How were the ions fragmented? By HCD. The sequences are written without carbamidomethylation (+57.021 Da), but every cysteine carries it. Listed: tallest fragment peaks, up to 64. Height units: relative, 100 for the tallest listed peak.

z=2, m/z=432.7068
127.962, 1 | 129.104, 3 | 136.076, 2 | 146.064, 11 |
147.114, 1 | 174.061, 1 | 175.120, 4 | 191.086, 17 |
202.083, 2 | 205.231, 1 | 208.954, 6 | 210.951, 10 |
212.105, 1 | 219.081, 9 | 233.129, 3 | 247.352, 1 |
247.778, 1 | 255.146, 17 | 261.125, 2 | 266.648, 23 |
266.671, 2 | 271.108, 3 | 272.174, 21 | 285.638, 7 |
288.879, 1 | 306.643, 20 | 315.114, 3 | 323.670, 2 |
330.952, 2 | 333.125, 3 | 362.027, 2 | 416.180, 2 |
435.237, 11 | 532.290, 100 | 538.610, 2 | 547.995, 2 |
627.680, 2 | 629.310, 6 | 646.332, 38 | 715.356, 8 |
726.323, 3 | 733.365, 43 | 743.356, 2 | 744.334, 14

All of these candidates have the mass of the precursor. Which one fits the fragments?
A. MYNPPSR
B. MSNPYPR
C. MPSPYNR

MSNPYPR, option B. Matched fragment ions of the b and y series: 2 for A, 10 for B and 2 for C.

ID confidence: very high
Fragment matches: 532.290 [y4], 733.365 [y6], 646.332 [y5], 266.648 [y4^2+], 272.174 [y2], 191.086 [a2], 255.146 [y2-NH3], 435.237 [y3], 219.081 [b2], 715.356 [y6-H2O], 629.310 [y5-NH3], 175.120 [y1], 315.114 [b3-H2O], 233.129 [internal PY-CO], 333.125 [b3], 136.076 [Imm-Y], 202.083 [internal SN], 323.670 [y5^2+], 261.125 [internal PY], 212.105 [internal NP]